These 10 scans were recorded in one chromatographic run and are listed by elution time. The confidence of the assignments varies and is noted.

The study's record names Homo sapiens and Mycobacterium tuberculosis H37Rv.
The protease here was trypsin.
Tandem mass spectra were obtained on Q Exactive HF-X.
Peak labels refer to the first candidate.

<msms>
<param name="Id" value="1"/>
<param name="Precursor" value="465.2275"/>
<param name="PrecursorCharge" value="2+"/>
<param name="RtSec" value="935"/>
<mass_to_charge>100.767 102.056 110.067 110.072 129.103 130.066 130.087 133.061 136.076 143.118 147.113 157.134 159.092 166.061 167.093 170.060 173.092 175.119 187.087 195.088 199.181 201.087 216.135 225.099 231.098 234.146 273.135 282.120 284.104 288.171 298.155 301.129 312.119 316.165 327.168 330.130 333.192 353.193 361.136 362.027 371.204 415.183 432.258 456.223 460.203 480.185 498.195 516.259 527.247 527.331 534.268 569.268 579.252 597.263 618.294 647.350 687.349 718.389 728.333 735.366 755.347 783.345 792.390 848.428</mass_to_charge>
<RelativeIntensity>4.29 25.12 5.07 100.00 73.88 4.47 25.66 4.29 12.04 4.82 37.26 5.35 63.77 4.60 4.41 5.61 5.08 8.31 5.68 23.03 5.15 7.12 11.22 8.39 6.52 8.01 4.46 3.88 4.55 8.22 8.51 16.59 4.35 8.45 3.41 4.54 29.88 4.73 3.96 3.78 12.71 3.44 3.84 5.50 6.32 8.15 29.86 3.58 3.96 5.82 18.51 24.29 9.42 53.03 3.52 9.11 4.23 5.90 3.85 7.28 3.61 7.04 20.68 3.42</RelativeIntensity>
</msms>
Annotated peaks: Imm-H (110.072); y1-H2O (129.103); y1-NH3 (130.087); y1 (147.113); Imm-W (159.092); a2 (167.093); b2 (195.088); b3 (282.120); y2-NH3 (316.165); y2 (333.192); internal-GSSQ(deam) (361.136); y3 (432.258); precursor-H2O^2 (456.223); b5-H2O (480.185); b5 (498.195); a6 (569.268); b6-H2O (579.252); b6 (597.263); y6 (735.366); a7 (755.347); b7 (783.345); y7 (792.390)
Suggested sequence: HGSSQ(deam)VWK
Estimated confidence: high
Other possibilities: none
Precursor mass error: +0.2 ppm | Matched intensity: 65% | From protein: Filaggrin-2 (FLG2, Q5D862) | Organism: Homo sapiens

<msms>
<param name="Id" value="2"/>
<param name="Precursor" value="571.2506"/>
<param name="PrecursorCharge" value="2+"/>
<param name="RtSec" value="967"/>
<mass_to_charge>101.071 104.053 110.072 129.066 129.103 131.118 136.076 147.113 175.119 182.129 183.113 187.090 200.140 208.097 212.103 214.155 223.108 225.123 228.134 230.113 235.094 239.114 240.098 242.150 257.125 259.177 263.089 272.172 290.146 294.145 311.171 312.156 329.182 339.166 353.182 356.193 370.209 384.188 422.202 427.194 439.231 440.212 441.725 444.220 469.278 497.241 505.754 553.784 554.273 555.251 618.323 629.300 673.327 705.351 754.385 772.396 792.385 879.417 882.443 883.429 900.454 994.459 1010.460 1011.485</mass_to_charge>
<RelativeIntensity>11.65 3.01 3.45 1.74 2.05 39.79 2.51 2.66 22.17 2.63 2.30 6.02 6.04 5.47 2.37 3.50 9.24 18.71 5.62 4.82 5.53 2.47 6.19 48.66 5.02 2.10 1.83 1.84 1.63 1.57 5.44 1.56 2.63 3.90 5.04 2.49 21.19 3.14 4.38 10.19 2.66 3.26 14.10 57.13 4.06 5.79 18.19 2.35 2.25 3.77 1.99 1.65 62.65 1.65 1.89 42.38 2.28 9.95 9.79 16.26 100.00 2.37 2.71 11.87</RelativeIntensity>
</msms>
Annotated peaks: Imm-Q (101.071); Imm-M (104.053); y1 (175.119); a2 (235.094); b2 (263.089); y2 (290.146); y6^2 (353.182); y8^2 (440.212); y5 (618.323); y6 (705.351); y7 (792.385); y8 (879.417); y9 (1010.460)
Suggested sequence: MMSSSTVQDR
Estimated confidence: moderate
Other possibilities: none

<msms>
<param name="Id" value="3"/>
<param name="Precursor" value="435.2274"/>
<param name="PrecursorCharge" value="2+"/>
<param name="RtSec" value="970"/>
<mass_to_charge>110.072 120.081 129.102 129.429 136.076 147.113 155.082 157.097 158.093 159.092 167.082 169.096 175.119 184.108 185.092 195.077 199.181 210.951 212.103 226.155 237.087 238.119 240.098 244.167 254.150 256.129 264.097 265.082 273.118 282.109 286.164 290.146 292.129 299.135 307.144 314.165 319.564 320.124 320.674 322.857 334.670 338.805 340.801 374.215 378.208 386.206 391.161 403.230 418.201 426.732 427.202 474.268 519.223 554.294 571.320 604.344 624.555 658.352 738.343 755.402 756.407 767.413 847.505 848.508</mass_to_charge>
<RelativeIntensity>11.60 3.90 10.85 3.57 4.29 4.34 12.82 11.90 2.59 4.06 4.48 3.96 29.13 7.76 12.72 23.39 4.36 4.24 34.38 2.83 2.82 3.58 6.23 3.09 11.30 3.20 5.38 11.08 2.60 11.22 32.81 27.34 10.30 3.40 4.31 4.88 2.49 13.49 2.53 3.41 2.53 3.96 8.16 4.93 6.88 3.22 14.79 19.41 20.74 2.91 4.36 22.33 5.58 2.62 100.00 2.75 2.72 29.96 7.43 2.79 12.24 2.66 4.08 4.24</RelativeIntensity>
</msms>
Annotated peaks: internal-PS-CO (157.097); y1-NH3 (158.093); internal-PS-H2O (167.082); internal-PA (169.096); y1 (175.119); a2 (184.108); internal-PS (185.092); b2-NH3 (195.077); b2 (212.103); internal-SPA-H2O (238.119); internal-SPA (256.129); y2-NH3 (273.118); b3-NH3 (282.109); y5^2 (286.164); y2 (290.146); b3 (299.135); y6-H2O^2 (320.674); y7^2 (378.208); y3-NH3 (386.206); y3 (403.230); y4 (474.268); y5-NH3 (554.294); y5 (571.320); y6 (658.352); y7 (755.402)
Suggested sequence: NPSPALDR
Estimated confidence: very high
Other possibilities: none
Precursor mass error: -0.0 ppm | Matched intensity: 62% | From protein: Conserved protein (Rv1215c, O05316) | Organism: Mycobacterium tuberculosis

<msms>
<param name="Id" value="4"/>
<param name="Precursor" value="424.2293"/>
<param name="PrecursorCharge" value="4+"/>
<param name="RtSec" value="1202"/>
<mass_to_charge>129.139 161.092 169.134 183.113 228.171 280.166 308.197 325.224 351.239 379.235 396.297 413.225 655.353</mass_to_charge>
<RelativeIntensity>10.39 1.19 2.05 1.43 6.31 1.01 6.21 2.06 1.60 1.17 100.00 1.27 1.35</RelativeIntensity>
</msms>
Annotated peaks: a2 (161.092); y3 (413.225); y5 (655.353)
Suggested sequence: TSGSTRPPVGVEITHR
Estimated confidence: low
Other possibilities: none

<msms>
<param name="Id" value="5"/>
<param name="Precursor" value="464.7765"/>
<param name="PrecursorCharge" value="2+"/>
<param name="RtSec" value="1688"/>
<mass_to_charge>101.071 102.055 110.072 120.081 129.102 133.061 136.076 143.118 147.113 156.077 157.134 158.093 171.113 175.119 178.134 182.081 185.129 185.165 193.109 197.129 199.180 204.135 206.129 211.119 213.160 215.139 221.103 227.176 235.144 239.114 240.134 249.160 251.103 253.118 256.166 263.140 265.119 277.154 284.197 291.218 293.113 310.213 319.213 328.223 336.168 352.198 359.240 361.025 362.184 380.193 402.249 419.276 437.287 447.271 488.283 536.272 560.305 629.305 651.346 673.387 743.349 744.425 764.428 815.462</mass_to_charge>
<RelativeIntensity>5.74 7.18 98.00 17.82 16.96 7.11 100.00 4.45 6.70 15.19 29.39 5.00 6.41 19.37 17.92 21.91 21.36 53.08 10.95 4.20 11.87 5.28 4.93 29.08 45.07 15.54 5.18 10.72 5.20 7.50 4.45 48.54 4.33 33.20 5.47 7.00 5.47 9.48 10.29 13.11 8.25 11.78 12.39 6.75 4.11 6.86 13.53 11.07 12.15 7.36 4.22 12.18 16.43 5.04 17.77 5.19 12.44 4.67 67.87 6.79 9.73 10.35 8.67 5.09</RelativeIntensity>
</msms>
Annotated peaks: Imm-E (102.055); y1-H2O (129.102); y1 (147.113); a2 (157.134); b2 (185.129); y2 (204.135); b3 (256.166); y6 (560.305); y7 (673.387); y8 (744.425); b9-H2O (764.428); y9 (815.462)
Suggested sequence: LAALGEAVGK
Estimated confidence: high
Other possibilities: none
Precursor mass error: -0.5 ppm | Matched intensity: 13% | From protein: Probable reductase (Rv1869c, P95146) | Organism: Mycobacterium tuberculosis

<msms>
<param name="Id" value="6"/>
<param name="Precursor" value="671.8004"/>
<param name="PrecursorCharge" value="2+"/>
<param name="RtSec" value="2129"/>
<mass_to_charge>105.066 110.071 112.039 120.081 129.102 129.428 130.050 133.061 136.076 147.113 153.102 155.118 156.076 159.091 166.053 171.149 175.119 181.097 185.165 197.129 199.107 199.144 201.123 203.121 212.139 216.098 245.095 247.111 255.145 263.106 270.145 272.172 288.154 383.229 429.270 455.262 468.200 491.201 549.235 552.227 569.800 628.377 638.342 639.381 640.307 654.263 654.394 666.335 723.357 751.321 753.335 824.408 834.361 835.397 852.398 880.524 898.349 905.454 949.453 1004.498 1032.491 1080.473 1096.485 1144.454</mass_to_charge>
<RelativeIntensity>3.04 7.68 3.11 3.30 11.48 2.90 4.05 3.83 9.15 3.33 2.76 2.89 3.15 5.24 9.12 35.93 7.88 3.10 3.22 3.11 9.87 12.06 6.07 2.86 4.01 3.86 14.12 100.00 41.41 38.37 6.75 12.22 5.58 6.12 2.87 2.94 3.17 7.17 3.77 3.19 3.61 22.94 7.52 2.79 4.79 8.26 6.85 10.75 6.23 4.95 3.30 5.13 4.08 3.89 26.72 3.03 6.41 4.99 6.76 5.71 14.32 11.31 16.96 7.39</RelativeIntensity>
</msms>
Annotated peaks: Imm-H (110.071); Imm-W (159.091); a2 (171.149); b2 (199.144); y2 (247.111); internal-GSWH (468.200); y4 (491.201); a6 (638.342); b6 (666.335); b7 (723.357); a8 (824.408); b8 (852.398); b9 (949.453); b10-CH4SO (1032.491); b10 (1096.485); y10 (1144.454)
Suggested sequence: VVGSWHGEPM(ox)PM
Estimated confidence: moderate
Other possibilities: VVGSWHGEPMPM(ox), very low
Localization is not certain.
From protein: Alkyl hydroperoxide reductase Rv2159c (Rv2159c, O06218) | Organism: Mycobacterium tuberculosis

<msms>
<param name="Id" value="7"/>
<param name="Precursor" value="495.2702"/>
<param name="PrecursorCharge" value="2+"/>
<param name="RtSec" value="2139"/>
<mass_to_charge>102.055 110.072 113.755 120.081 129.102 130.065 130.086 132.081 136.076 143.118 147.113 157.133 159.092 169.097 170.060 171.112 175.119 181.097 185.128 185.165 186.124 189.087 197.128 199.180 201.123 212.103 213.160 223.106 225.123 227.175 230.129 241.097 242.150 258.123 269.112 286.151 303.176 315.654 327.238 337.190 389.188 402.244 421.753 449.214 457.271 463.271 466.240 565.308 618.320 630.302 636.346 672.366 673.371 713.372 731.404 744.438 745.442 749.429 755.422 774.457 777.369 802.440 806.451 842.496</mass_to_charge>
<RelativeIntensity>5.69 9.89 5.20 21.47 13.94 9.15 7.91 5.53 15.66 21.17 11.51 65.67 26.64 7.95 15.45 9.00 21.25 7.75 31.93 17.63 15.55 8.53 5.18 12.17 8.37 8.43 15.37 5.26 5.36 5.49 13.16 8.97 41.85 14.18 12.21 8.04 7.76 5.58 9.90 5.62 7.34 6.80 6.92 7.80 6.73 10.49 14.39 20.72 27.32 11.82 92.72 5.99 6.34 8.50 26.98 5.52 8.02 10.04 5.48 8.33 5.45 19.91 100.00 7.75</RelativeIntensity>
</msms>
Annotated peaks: Imm-E (102.055); Imm-W (159.092); y1 (175.119); a2 (230.129); b2 (258.123); y2-NH3 (286.151); y2 (303.176); y3 (402.244); y5 (618.320); y6 (731.404); y7 (802.440)
Suggested sequence: WALSEVQR at M+1
Estimated confidence: high
Other possibilities: none
Matched intensity: 18% | From protein: Probable conserved transmembrane protein (Rv3645, I6X7Z3) | Organism: Mycobacterium tuberculosis

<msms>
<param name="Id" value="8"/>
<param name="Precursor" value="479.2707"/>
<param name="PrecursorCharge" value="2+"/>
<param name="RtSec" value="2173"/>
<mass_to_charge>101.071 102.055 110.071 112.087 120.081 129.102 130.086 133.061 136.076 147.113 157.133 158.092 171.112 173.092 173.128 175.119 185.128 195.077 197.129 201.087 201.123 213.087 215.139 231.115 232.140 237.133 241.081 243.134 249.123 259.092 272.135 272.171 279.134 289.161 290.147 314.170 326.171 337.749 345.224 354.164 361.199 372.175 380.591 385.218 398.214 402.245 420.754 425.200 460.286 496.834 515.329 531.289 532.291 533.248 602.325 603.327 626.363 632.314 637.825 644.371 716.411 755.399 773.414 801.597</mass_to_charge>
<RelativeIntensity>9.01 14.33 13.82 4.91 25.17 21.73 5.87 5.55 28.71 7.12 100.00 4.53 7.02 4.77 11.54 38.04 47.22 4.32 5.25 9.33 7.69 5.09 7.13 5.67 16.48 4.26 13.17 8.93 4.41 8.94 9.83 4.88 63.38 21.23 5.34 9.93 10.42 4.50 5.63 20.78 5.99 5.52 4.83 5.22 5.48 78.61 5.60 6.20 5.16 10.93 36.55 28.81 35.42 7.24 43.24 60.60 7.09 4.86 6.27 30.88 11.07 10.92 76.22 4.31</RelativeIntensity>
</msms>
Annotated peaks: Imm-E (102.055); Imm-R-NH3 (112.087); a2 (157.133); y1-NH3 (158.092); internal-LG (171.112); y1 (175.119); b2 (185.128); internal-LE-CO (215.139); y2 (232.140); internal-EE-H2O (241.081); internal-LE (243.134); internal-EE (259.092); b3 (314.170); y3 (345.224); internal-LEE-H2O (354.164); internal-LEE (372.175); y4-NH3 (385.218); y4 (402.245); b4-H2O (425.200); y5 (515.329); y6-H2O (626.363); y6 (644.371); y7-H2O (755.399); y7 (773.414)
Suggested sequence: ALEELGIGR
Estimated confidence: very high
Other possibilities: none
Precursor mass error: -2.3 ppm | Matched intensity: 51% | From protein: DNA topoisomerase 1 (topA, P9WG49) | Organism: Mycobacterium tuberculosis

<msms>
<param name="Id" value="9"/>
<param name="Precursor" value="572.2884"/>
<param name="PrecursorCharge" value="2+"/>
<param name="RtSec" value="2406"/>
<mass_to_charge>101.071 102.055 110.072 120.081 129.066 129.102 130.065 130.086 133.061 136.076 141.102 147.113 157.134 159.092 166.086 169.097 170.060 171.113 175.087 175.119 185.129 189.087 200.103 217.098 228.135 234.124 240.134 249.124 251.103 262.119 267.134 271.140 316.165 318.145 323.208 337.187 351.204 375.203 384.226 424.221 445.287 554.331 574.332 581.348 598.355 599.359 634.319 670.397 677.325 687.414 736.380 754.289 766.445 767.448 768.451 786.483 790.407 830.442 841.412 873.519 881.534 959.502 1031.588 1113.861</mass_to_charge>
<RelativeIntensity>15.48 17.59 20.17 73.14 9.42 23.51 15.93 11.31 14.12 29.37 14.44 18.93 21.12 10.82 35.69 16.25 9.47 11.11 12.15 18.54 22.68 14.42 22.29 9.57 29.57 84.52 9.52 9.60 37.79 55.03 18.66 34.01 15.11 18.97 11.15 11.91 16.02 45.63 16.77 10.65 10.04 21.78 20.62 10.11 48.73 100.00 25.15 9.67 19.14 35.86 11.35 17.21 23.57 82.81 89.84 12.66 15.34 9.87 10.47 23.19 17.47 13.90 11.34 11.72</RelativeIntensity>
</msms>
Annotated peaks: Imm-Q (101.071); Imm-E (102.055); Imm-F (120.081); y1 (166.086); b2-NH3 (240.134); y2-H2O (249.124); y2 (267.134); b6 (677.325); b7 (790.407)
Suggested sequence: KQFGESISTF
Estimated confidence: high
Other possibilities: none
Precursor mass error: +1.3 ppm | Matched intensity: 14% | From protein: Probable acyl-CoA dehydrogenase FadE25 (fadE25, P9WQG1) | Organism: Mycobacterium tuberculosis

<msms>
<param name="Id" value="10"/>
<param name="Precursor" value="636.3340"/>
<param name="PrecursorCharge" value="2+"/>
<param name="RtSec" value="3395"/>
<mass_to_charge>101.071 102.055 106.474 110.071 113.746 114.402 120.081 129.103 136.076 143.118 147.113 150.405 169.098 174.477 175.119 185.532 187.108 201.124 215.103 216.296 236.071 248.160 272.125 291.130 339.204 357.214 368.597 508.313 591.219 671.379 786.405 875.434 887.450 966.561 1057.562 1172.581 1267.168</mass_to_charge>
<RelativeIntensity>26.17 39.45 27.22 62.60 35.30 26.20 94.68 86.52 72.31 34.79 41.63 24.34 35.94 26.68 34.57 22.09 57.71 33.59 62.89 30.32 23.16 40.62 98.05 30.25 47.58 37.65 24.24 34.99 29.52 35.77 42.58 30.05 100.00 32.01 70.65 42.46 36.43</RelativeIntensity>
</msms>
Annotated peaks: Imm-F (120.081); y1-H2O (129.103); Imm-Y (136.076); y1 (147.113); a2 (187.108); b2 (215.103); y2 (248.160); b3 (272.125); y4 (508.313); y5 (671.379); y6 (786.405); y7 (887.450); y9 (1057.562); y10 (1172.581)
Suggested sequence: VN(deam)GITDYFLTK
Estimated confidence: high
Other possibilities: none
Precursor mass error: +7.0 ppm | Matched intensity: 54% | From protein: Adenylosuccinate synthetase (purA, P9WHN3) | Organism: Mycobacterium tuberculosis